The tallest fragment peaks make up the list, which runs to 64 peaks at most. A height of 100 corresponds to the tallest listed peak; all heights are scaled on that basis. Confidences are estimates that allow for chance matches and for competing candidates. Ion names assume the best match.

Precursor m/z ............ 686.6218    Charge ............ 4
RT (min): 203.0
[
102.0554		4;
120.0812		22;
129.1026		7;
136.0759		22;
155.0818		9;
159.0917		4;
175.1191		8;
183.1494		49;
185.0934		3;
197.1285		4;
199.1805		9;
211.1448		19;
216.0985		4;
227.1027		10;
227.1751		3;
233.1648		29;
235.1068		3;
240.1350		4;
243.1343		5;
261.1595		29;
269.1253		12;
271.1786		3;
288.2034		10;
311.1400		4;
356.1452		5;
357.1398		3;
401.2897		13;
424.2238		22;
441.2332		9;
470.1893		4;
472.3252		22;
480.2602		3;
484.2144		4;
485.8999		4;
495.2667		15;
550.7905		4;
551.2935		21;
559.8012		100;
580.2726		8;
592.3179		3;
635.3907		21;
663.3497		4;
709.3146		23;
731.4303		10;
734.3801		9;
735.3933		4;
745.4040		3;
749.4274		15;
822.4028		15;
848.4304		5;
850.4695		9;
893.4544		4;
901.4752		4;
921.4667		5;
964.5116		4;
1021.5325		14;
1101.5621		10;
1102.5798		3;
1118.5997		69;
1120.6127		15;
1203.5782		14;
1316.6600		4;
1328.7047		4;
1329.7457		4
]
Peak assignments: 175.12 y1 | 288.20 y2 | 401.29 y3 | 472.33 y4 | 635.39 y5 | 749.43 y6 | 850.47 y7 | 964.51 y8 | 1021.53 y9 | 1118.60 y10 | 559.80 y10++ | 261.16 b2 | 424.22 b3 | 495.27 b4 | 592.32 b5 | 663.35 b6 | 734.38 b7 | 848.43 b9 | 1203.58 b12 | 1316.66 b13 | 271.18 y2-NH3 | 1101.56 y10-NH3 | 550.79 y10-H2O++ | 551.29 y10-NH3++ | 233.16 a2 | 155.08 internal GP | 183.15 internal PI-CO | 197.13 internal VP | 199.18 internal IL-CO | 211.14 internal PI | 216.10 internal NT | 227.10 internal PE | 227.18 internal IL | 235.11 internal YA | 240.14 internal APA | 243.13 internal EL | 269.13 internal PGN | 311.14 internal FY | 356.15 internal PEE | 484.21 internal PGNTN | 102.06 immonium E | 120.08 immonium F | 136.08 immonium Y
Candidates:
1. LFYAPAAGGPEELVPIPGNTNYAILR: 99%
Modified residues: none
Calculated mass: 2742.4381 Da
Cleavages seen: 19 of 25
Protein: Collagen alpha-1(XII) chain (COL12A1, Q99715)
Residues: 1876-1901

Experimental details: The origin of the sample is Homo sapiens. Conditions of this sample: material: prostate tissue (FFPE radical prostatectomy); extract: whole cell protein extract, SAX fractionated; method: Super-SILAC spike-in reference, Q Exactive. Digestion was done with trypsin. Fragmentation used: HCD.